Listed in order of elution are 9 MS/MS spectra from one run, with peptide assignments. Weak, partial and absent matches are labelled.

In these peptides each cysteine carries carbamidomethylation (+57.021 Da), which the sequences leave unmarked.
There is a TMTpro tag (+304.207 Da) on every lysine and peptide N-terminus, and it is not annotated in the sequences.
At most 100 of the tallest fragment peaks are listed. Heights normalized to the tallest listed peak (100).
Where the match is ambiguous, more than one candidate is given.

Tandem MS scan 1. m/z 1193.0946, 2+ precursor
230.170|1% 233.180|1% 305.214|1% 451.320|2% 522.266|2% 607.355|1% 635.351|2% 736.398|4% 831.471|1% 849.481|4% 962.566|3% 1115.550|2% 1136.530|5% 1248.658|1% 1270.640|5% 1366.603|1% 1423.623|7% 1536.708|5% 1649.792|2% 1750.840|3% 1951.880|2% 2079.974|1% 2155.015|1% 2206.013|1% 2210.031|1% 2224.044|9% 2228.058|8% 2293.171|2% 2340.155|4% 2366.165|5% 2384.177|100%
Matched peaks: 305.214 = tag ion, 451.320 = y1, 522.266 = b2, 607.355 = a3, 635.351 = b3, 736.398 = b4, 831.471 = b5-H2O, 849.481 = b5, 962.566 = b6, 1115.550 = y7, 1270.640 = b10, 1366.603 = y10, 1423.623 = y11, 1536.708 = y12, 1649.792 = y13, 1750.840 = y14
Shortlist:
1. GCITIIGGGDTATCCAK with a sodium ion in place of a proton (+21.982 Da); the site is not settled (prob. 0.90)

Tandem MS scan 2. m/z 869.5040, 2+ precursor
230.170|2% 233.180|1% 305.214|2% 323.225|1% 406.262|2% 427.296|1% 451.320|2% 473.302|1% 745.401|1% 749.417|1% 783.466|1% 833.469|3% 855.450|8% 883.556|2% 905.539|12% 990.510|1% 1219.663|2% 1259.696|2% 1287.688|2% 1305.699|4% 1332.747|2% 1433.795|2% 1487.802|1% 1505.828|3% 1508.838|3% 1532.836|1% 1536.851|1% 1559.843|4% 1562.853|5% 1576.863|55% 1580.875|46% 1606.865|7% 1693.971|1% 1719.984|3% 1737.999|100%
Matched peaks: 305.214 = tag ion, 406.262 = b1, 451.320 = y1, 855.450 = b5, 883.556 = y5, 1219.663 = y8, 1259.696 = a9, 1287.688 = b9, 1332.747 = y9, 1737.999 = p
Shortlist:
1. TIAQDYGVLK plus a sodium ion in place of a proton (+21.982 Da), site not determined (prob. 0.40)
2. other (prob. 0.60)

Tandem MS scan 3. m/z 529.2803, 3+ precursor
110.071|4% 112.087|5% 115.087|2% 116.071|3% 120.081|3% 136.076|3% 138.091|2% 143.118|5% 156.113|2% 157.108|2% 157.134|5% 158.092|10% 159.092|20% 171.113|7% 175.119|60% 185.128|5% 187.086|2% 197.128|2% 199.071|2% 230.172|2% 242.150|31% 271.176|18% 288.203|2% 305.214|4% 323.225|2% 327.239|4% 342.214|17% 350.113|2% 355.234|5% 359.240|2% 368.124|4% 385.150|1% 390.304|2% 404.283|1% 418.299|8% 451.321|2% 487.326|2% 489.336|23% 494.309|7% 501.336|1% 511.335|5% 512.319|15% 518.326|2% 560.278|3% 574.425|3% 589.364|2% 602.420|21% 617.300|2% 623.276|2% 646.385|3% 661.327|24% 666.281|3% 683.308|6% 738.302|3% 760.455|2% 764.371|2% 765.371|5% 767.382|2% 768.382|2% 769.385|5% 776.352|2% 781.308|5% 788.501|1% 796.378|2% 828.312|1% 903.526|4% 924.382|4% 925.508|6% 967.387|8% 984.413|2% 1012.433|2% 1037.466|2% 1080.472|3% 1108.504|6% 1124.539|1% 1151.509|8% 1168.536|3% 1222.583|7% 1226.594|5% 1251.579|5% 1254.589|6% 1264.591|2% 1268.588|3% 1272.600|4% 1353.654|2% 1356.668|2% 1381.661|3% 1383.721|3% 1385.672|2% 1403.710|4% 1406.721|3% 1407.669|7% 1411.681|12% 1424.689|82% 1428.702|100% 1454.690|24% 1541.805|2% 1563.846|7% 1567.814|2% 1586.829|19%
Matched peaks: 112.087 = imm(R-NH3), 157.108 = y1-H2O, 158.092 = y1-NH3, 159.092 = imm(W), 175.119 = y1, 305.214 = tag ion, 390.304 = a1, 418.299 = b1, 489.336 = b2, 560.278 = y5, 574.425 = a3, 602.420 = b3, 661.327 = y6, 781.308 = y7-NH3, 788.501 = b4, 925.508 = b5, 967.387 = y8-NH3, 984.413 = y8, 1080.472 = y9-NH3, 1151.509 = y10-NH3, 1168.536 = y10
Shortlist:
1. LAIWDTAGQER with a sodium ion in place of a proton (+21.982 Da) (unlocalised) (prob. 0.90)

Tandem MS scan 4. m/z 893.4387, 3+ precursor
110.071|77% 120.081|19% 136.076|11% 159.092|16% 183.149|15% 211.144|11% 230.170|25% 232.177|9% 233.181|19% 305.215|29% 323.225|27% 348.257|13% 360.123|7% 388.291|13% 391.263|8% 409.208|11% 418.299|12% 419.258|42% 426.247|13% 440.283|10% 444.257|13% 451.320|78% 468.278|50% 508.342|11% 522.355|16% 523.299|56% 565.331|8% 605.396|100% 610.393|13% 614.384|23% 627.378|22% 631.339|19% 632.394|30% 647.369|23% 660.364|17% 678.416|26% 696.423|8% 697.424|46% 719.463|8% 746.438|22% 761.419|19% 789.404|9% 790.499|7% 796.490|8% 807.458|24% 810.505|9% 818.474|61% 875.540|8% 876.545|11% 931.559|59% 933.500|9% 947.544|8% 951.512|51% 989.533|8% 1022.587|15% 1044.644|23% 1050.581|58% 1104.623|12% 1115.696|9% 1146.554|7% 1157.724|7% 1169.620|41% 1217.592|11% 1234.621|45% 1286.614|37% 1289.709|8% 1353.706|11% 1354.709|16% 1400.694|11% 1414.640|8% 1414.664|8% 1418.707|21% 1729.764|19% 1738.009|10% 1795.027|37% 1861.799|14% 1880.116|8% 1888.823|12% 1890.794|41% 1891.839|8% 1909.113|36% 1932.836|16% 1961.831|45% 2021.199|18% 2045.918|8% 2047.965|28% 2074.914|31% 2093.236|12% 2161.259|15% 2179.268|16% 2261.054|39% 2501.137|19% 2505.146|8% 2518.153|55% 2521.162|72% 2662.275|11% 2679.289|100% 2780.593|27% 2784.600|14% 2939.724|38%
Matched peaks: 159.092 = imm(W), 305.215 = tag ion, 391.263 = a1, 419.258 = b1, 451.320 = y1, 508.342 = y2, 605.396 = y3, 631.339 = b3, 789.404 = b5, 1400.694 = y9, 1729.764 = b12, 2047.965 = y15
Shortlist:
1. NPDGTMNLMNWECAIPGK with a sodium ion in place of a proton (+21.982 Da) (unlocalised) (prob. 0.40)
2. other (prob. 0.60)

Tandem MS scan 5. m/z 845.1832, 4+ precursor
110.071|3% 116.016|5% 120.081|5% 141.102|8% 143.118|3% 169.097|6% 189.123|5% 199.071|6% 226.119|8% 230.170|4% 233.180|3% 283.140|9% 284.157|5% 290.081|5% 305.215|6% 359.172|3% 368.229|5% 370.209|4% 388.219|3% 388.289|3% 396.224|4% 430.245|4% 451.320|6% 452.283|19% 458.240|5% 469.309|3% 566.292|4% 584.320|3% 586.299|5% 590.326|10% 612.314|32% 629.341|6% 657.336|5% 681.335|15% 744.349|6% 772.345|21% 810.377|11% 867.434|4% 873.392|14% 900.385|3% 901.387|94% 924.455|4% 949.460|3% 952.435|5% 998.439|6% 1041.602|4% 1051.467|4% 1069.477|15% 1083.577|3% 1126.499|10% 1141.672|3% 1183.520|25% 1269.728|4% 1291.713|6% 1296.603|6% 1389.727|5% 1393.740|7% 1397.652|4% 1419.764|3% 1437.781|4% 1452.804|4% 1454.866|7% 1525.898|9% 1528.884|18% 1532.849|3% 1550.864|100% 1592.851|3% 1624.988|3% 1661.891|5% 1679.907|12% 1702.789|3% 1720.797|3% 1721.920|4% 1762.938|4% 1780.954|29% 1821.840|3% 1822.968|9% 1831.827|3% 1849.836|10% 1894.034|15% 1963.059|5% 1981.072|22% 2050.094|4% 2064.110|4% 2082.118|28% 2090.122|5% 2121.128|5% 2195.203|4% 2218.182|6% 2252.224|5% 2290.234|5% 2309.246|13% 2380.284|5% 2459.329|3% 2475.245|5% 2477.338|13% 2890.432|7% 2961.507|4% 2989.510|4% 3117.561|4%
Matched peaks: -
Shortlist: no reliable match

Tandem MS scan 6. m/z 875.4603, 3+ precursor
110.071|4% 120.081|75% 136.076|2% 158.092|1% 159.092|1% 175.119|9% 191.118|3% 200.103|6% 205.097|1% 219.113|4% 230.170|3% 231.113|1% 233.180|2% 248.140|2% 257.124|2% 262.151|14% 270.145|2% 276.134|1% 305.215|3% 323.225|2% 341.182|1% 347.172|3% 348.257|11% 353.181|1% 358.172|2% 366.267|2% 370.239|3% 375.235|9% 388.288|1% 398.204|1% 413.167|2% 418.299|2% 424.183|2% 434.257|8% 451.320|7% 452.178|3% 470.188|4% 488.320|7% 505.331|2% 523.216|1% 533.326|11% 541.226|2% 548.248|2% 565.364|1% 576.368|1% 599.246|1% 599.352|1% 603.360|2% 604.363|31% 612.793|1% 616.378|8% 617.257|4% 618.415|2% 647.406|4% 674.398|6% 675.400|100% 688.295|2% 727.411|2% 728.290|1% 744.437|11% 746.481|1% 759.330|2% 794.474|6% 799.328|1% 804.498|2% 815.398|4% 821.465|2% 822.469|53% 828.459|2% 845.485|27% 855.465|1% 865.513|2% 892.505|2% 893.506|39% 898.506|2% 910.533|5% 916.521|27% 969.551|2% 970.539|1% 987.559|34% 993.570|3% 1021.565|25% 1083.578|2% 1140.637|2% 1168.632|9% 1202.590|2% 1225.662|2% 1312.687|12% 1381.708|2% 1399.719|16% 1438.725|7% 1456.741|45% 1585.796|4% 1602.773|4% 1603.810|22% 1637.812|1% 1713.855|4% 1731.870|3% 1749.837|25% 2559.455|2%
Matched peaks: 120.081 = imm(F), 158.092 = y1-NH3, 175.119 = y1, 191.118 = internal-AF-CO, 200.103 = internal-AQ, 205.097 = internal-FG, 219.113 = internal-AF, 248.140 = internal-QF-CO, 257.124 = internal-QQ, 262.151 = y2, 276.134 = internal-QF, 305.215 = tag ion, 347.172 = internal-FAQ, 358.172 = internal-TQQ, 375.235 = y3, 413.167 = internal-SD(-h2o)LD, 434.257 = b1, 488.320 = y4, 505.331 = a2, 533.326 = b2, 576.368 = a3, 599.352 = y5-NH3, 604.363 = b3, 616.378 = y5, 647.406 = a4, 675.400 = b4, 727.411 = y6-NH3, 744.437 = y6, 794.474 = a5, 822.469 = b5, 828.459 = y7-NH3, 845.485 = y7, 865.513 = a6, 893.506 = b6, 898.506 = y8-H2O, 916.521 = y8, 969.551 = y9-H2O, 970.539 = y9-NH3, 987.559 = y9, 993.570 = a7, 1021.565 = b7, 1140.637 = a8, 1168.632 = b8, 1225.662 = b9, 1312.687 = b10, 1381.708 = y13-H2O, 1399.719 = y13, 1438.725 = y14-H2O, 1456.741 = y14, 1585.796 = y15-H2O, 1603.810 = y15, 1637.812 = b13, 1713.855 = y16-H2O, 1731.870 = y16
Shortlist:
1. EVAAFAQFGSD(-h2o)LDAATQQLLSR (prob. 0.45)
2. EVAAFAQFGSDLD(-h2o)AATQQLLSR (prob. 0.45)
3. other (prob. 0.10)

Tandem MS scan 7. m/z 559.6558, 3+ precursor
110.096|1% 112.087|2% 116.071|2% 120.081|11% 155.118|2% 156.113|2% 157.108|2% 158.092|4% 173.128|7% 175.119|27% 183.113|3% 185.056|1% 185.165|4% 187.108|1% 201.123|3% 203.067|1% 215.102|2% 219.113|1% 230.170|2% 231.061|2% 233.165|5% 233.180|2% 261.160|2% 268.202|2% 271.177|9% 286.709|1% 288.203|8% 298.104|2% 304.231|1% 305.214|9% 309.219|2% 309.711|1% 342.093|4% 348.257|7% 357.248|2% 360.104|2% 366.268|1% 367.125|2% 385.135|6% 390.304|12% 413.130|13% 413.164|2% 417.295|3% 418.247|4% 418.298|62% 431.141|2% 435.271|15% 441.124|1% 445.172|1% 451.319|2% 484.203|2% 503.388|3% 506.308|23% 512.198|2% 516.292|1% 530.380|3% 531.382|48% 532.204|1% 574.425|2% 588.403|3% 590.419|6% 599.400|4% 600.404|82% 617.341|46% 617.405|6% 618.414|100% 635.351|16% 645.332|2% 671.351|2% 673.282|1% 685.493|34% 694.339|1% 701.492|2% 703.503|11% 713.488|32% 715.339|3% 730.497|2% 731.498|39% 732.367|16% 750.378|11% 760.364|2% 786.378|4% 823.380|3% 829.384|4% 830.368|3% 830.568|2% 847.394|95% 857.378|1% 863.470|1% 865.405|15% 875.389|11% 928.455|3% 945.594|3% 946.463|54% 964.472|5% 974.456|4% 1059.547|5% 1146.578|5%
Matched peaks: 112.087 = imm(R-NH3), 120.081 = imm(F), 157.108 = y1-H2O, 158.092 = y1-NH3, 173.128 = internal-LS-CO, 175.119 = y1, 183.113 = internal-LS-H2O, 187.108 = internal-VD-CO, 201.123 = internal-LS, 215.102 = internal-VD, 219.113 = internal-AF, 233.165 = internal-FI-CO, 261.160 = internal-FI, 271.177 = y2-NH3, 288.203 = y2, 298.104 = internal-D(-h2o)EA, 305.214 = tag ion, 342.093 = internal-DD(-h2o)E, 390.304 = a1, 413.130 = internal-DD(-h2o)EA, 418.247 = y3-NH3, 418.298 = b1, 435.271 = y3, 445.172 = internal-D(-h2o)EAF, 503.388 = a2, 506.308 = y4, 531.382 = b2, 590.419 = a3, 600.404 = b3-H2O, 617.341 = y5-H2O, 618.414 = b3, 635.351 = y5, 703.503 = a4, 713.488 = b4-H2O, 715.339 = y6-NH3, 731.498 = b4, 732.367 = y6, 829.384 = y7-H2O, 830.368 = y7-NH3, 830.568 = b5, 847.394 = y7, 928.455 = y8-H2O, 945.594 = b6, 946.463 = y8, 1059.547 = y9, 1146.578 = y10
Shortlist:
1. LLSLVDD(-h2o)EAFIR (prob. 0.70)
2. LLSLVDDE(-h2o)AFIR (prob. 0.20)

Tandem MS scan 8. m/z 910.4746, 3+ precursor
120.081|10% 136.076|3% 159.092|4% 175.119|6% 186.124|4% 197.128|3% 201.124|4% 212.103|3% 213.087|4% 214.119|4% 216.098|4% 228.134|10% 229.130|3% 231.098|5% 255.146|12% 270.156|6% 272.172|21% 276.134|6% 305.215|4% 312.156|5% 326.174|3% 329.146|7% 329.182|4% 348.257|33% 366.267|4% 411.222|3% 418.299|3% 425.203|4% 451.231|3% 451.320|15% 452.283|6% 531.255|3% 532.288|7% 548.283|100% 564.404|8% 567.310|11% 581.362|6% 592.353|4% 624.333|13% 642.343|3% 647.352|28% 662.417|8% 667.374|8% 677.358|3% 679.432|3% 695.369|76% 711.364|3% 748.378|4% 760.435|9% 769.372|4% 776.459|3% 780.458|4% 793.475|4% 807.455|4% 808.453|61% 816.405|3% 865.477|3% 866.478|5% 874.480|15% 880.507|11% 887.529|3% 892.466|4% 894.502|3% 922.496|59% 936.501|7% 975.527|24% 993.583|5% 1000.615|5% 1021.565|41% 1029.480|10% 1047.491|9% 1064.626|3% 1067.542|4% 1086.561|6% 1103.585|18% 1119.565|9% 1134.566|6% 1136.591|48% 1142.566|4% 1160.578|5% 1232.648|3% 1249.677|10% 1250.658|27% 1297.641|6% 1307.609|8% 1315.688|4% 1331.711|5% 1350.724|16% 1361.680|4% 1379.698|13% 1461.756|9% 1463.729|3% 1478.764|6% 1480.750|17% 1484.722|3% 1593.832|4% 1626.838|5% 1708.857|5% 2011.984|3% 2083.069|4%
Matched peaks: 120.081 = imm(F), 136.076 = imm(Y), 175.119 = y1, 186.124 = internal-NV-CO, 213.087 = internal-TE-H2O, 214.119 = internal-NV, 216.098 = internal-TN, 228.134 = internal-LN, 231.098 = internal-TE, 255.146 = y2-NH3, 272.172 = y2, 276.134 = internal-FQ, 305.215 = tag ion, 329.146 = internal-NVD, 329.182 = internal-TNL, 452.283 = b1, 531.255 = y4-NH3, 548.283 = y4, 567.310 = b2, 624.333 = b3, 647.352 = y5, 667.374 = a4, 677.358 = b4-H2O, 695.369 = b4, 760.435 = y6, 780.458 = a5, 808.453 = b5, 874.480 = y7, 894.502 = a6, 922.496 = b6, 975.527 = y8, 1021.565 = b7, 1086.561 = y9-NH3, 1103.585 = y9, 1119.565 = b8-NH3, 1136.591 = b8, 1232.648 = b9-NH3, 1249.677 = b9, 1250.658 = y10, 1350.724 = b10, 1361.680 = y11-H2O, 1379.698 = y11, 1461.756 = b11-H2O, 1463.729 = y12-NH3, 1480.750 = y12, 1593.832 = y13, 1626.838 = b12, 1708.857 = y14, 2083.069 = b16
Shortlist:
1. FDGALNVDLTEFQTNLVP(ox)YPR (prob. 0.55)
2. other (prob. 0.45)

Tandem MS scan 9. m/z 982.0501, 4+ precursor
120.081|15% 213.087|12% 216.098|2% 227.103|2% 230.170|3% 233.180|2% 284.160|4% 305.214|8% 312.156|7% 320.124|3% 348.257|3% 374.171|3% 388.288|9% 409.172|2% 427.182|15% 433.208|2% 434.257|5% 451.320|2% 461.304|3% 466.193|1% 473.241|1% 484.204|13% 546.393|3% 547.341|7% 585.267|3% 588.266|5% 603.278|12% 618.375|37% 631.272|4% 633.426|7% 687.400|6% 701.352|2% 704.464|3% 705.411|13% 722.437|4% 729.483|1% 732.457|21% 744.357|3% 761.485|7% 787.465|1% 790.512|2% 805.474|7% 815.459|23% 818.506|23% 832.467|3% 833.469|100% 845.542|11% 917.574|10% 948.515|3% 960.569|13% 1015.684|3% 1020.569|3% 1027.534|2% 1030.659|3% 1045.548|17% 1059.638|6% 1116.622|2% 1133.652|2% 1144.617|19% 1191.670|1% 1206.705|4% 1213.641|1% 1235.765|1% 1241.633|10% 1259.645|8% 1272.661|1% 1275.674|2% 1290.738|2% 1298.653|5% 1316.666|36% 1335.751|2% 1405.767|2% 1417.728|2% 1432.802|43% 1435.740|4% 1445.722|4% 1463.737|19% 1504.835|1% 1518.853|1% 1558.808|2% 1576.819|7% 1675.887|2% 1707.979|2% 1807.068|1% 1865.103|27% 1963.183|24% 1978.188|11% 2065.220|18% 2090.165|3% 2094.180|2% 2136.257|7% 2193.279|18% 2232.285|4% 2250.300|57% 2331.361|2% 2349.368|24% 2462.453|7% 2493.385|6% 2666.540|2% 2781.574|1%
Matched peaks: 120.081 = imm(F), 213.087 = internal-PD, 216.098 = internal-SQ, 227.103 = internal-PE, 305.214 = tag ion, 312.156 = internal-PDV, 320.124 = internal-DGF, 374.171 = internal-PEF, 427.182 = internal-PDVD, 433.208 = internal-DGFL, 434.257 = b1, 451.320 = y1, 473.241 = internal-PEFV, 484.204 = internal-PDVDG, 546.393 = internal-LK, 547.341 = b2, 588.266 = internal-PEFVD, 618.375 = b3, 631.272 = internal-PDVDGF, 633.426 = internal-SLK, 687.400 = b4-H2O, 701.352 = internal-PEFVDI, 704.464 = internal-ASLK, 705.411 = b4, 732.457 = y4, 805.474 = a5, 815.459 = b5-H2O, 833.469 = b5, 845.542 = y5, 960.569 = y6, 1027.534 = b7-H2O, 1045.548 = b7, 1059.638 = y7, 1116.622 = a8, 1144.617 = b8, 1206.705 = y8, 1241.633 = b9-H2O, 1259.645 = b9, 1298.653 = b10-H2O, 1316.666 = b10, 1335.751 = y9, 1432.802 = y10, 1435.740 = a11, 1445.722 = b11-H2O, 1463.737 = b11, 1558.808 = b12-H2O, 1576.819 = b12, 1675.887 = b13, 1865.103 = y11, 1978.188 = y12, 2065.220 = y13, 2136.257 = y14, 2193.279 = y15, 2232.285 = y16-H2O, 2250.300 = y16, 2331.361 = y17-H2O, 2349.368 = y17, 2462.453 = y18, 2493.385 = b19, 2666.540 = y20, 2781.574 = y21
Shortlist:
1. ELASQPDVDGFLVGGASLKPEFVDIIN(-nh3)AK (prob. 0.70)
2. other (prob. 0.30)

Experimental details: The material is from Rattus norvegicus. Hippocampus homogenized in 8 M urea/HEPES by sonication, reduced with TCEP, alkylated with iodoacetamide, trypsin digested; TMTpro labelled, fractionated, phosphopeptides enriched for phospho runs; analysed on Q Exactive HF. The sample: material: hippocampus; time: aged (70 weeks old at start); tmt mix: ethanol gavage and water gavage rats; fraction: 7. Digestion was done with trypsin. The instrument was Q Exactive HF.